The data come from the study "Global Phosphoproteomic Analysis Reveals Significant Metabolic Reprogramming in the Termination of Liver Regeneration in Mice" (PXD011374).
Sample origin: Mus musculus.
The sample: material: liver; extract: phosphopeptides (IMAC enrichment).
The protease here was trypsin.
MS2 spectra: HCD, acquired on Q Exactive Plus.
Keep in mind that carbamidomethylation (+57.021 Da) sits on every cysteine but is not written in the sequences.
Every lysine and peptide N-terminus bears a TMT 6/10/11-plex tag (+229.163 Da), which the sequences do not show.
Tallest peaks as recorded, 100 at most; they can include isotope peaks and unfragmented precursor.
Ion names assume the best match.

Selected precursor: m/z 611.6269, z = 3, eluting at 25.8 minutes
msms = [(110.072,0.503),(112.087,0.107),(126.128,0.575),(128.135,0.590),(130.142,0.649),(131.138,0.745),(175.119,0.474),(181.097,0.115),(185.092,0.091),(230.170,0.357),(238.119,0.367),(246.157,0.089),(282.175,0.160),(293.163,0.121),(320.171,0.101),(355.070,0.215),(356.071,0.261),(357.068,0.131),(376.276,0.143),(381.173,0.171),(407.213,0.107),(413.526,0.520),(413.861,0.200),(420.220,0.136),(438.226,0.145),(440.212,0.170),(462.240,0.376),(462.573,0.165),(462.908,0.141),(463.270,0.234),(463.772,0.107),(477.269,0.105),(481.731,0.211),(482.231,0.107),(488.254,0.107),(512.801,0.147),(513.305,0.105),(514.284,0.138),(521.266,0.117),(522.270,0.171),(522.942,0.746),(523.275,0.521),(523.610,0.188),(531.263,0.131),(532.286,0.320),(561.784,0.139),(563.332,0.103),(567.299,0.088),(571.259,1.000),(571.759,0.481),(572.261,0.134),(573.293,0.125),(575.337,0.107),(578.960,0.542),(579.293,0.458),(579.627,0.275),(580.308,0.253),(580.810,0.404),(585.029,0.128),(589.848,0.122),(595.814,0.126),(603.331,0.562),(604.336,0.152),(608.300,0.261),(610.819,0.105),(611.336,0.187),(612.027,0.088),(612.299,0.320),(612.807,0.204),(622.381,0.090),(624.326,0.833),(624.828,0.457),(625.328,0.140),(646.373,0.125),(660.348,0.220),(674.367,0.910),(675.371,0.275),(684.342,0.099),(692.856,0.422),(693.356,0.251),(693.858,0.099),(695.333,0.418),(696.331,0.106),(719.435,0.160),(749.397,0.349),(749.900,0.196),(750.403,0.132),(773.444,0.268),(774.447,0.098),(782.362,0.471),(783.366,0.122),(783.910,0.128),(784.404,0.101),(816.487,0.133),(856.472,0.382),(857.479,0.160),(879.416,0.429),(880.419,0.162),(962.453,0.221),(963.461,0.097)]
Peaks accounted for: 175.12 (y1 +R) | 246.16 (y2 +A) | 420.22 (y4 +SS) | 521.27 (y5 +T) | 608.30 (y6 +S) | 695.33 (y7 +S) | 782.36 (y8 +S) | 879.42 (y9 +P) | 440.21 (y9++) | 603.33 (b4) | 674.37 (b5 +A) | 773.44 (b6 +V) | 962.45 (y10-H3PO4) | 481.73 (y10-H3PO4++) | 531.26 (y11-H3PO4++) | 514.28 (b3-H2O) | 856.47 (b7-H3PO4) | 575.34 (a4) | 646.37 (a5) | 578.96 (precursor-H3PO4+++) | 112.09 (immonium R-NH3) | 230.17 (whole tag) | 126.13 (reporter ion) | 128.14 (reporter ion) | 130.14 (reporter ion) | 131.14 (reporter ion) | 482.23 (y10-H3PO4++ M+1) | 579.29 (precursor-H3PO4+++ M+1) | 579.63 (precursor-H3PO4+++ M+2) | 604.34 (b4 M+1) | 675.37 (b5 M+1) | 696.33 (y7 M+1) | 774.45 (b6 M+1) | 783.37 (y8 M+1) | 857.48 (b7-H3PO4 M+1) | 880.42 (y9 M+1) | 963.46 (y10-H3PO4 M+1)
Likeliest peptide: SQSAAVT(ph)PSSSTSSAR, 99%
Molecular formula: C67[13C]4H123N21[15N]O32P
Precursor mass error: +4.0 ppm
Matched intensity: 43%
Cleavages seen: 11 of 15
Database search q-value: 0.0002
Residues whose order the peaks leave open: S1-A4